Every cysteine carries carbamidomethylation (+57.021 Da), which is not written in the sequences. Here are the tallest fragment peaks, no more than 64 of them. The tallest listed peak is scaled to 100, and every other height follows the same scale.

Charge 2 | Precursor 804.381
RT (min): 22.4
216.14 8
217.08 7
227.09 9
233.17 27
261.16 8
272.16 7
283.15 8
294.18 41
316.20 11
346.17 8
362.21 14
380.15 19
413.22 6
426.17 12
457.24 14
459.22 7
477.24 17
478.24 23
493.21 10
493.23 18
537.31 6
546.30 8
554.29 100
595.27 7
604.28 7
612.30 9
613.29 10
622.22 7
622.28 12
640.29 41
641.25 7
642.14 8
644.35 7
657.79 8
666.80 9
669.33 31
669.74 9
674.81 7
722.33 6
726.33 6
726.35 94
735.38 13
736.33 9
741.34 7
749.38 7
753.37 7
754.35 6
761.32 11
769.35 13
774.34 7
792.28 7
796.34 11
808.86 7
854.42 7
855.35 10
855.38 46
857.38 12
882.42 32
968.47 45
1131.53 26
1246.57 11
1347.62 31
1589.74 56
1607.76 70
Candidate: FLTDYLEGDPYFK, almost certain, 99%
Modified residues: none
Elemental formula: C78H106N14O23
Monoisotopic mass: 1606.7555 Da
Matched intensity: 63%
From protein: Aminoglycoside phosphotransferase (Amuc_0729, B2UQ31)
Residues: 331-343
Observed mass: 1606.747 Da
Order not fixed by the main ion series: F1-L2, F12-K13
Fragment ions: 217.08 internal TD; 233.17 a2; 261.16 b2; 294.18 y2; 362.21 b3; 457.24 y3; 459.22 b4-H2O; 477.24 b4; 554.29 y4; 612.30 a5; 622.28 b5-H2O; 640.29 b5; 669.33 y5; 722.33 y12-NH3++; 726.35 y6; 735.38 b6-H2O; 753.37 b6; 855.38 y7; 882.42 b7; 968.47 y8; 1131.53 y9; 1246.57 y10; 1347.62 y11; 1607.76 parent

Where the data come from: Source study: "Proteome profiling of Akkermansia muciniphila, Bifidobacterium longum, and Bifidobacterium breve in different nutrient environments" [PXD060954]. The sample derives from Akkermansia muciniphila ATCC BAA-835. Recorded for this sample: strain: ATCC BAA-835; treatment: monoculture; medium: BHI base medium; material: cell pellet; time: 24 h. Proteolysis was carried out with trypsin. The experiment used timsTOF Pro as its mass spectrometer.